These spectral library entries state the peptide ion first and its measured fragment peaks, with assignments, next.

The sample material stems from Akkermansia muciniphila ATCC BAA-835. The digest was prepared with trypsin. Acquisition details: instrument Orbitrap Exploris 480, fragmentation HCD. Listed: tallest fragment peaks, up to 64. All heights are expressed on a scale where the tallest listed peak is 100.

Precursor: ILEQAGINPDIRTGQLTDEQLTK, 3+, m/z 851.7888
101.071	7	immonium Q
129.066	8	internal AG
129.102	10	y(1)-H2O
147.076	5	?
147.113	8	y(1)
199.180	64	a(2)
200.103	5	internal QA
215.139	5	internal LT
227.175	49	b(2)
240.098	16	internal EQ-H2O
243.134	10	internal LE
244.165	8	?
248.161	16	y(2)
258.109	16	internal EQ
311.135	10	internal EQA-H2O
325.187	5	internal INP
329.145	6	internal EQA
353.182	6	internal LEQ-H2O
356.221	16	b(3)
361.245	10	y(3)
368.157	12	?
371.193	13	internal LEQ
373.245	7	?
442.230	13	internal LEQA
453.247	7	?
481.241	5	?
484.276	10	b(4)
489.304	8	y(4)
499.250	5	?
527.320	5	a(5)
555.314	11	b(5)
612.335	8	b(6)
618.346	18	y(5)
695.368	5	y(12)++
727.383	9	?
733.375	5	y(6)
751.913	49	y(13)++
809.424	5	y(14)++
834.422	7	y(7)
842.969	13	?
849.446	5	y(15)-NH3++
857.954	62	y(15)++
906.465	8	y(16)-NH3++
914.976	65	y(16)++
971.516	19	y(17)++
991.510	6	y(18)-NH3++
1000.028	100	y(18)++
1027.032	5	y(19)-NH3++
1035.550	75	y(19)++
1037.005	6	?
1054.979	7	?
1055.466	6	?
1091.068	24	y(20)-NH3++
1099.583	28	y(20)++
1146.598	7	?
1147.082	10	?
1155.096	10	y(21)-H2O++
1155.594	16	y(21)-NH3++
1156.058	15	?
1156.534	10	?
1164.097	41	y(21)++
1165.589	6	?
1220.639	8	y(22)++
1502.817	6	y(13)
Posterior probability: 0.99